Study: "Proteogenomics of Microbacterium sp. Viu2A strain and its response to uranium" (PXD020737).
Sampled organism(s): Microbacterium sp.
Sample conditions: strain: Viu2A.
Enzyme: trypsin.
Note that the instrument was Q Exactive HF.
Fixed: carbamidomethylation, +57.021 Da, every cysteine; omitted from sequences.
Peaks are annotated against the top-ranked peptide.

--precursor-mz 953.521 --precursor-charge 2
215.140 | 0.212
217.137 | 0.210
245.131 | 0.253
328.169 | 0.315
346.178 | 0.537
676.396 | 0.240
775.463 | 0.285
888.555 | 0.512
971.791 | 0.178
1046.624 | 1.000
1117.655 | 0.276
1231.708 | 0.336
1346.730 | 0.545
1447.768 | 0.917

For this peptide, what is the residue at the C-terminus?
R = arginine.

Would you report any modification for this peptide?
No, none.

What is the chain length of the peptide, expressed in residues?
Residue count: 18.

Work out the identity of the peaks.
215.140 LT internal, 217.137 a2, 245.131 b2, 328.169 b3-H2O, 346.178 b3, 676.396 y6, 775.463 y7, 888.555 y8, 1046.624 y10, 1117.655 y11, 1231.708 y12, 1346.730 y13, 1447.768 y14

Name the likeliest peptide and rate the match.
MLTLTDNASAIVTTLVSR (near certain)

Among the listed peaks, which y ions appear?
y6, y7, y8, y10, y11, y12, y13 and y14.